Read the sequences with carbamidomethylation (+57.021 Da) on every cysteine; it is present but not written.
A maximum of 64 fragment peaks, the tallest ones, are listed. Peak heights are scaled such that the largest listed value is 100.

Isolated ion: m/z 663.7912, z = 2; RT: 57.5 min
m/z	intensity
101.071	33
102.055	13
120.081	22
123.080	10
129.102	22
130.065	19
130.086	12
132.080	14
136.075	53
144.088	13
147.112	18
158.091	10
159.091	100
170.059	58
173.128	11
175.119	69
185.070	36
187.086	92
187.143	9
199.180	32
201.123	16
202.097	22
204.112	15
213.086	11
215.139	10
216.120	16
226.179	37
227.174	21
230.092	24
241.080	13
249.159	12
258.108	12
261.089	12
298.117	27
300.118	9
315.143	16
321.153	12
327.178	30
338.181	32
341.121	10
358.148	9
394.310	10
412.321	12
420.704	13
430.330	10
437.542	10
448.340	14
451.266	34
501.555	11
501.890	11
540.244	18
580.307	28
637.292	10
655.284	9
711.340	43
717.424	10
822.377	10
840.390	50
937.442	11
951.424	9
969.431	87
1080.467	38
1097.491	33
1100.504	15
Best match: (carb)-WQEEMELYR
Estimated confidence: 0.90
Modified residues: carbamylation on the N-terminus | Theoretical neutral mass: 1325.5710 Da | Backbone bonds with an ion: 7 of 8 | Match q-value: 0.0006 | Protein match: Apolipoprotein A-I (APOA1, P02647)
Fragment assignments: 175.119 (y(1)); 338.181 (y(2)); 451.266 (y(3)); 580.307 (y(4)); 840.390 (y(6)); 969.431 (y(7)); 1097.491 (y(8)); 230.092 (b(1)); 358.148 (b(2)); 158.091 (y(1)-NH3); 321.153 (y(2)-NH3); 822.377 (y(6)-H2O); 951.424 (y(7)-H2O); 1080.467 (y(8)-NH3); 540.244 (y(8)-H2O++); 341.121 (b(2)-NH3); 202.097 (a(1)); 655.284 (prec-NH3++); 258.108 (QE internal); 261.089 (EM internal); 101.071 (Imm-Q); 102.055 (Imm-E); 136.075 (Imm-Y); 159.091 (Imm-W)

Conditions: Organisms in this study: Mycobacterium tuberculosis and Homo sapiens. Conditions of this sample: material: blood plasma; extract: FASP tryptic digest. Proteolysis was carried out with trypsin. The spectra come from Q Exactive, and fragmentation was by HCD.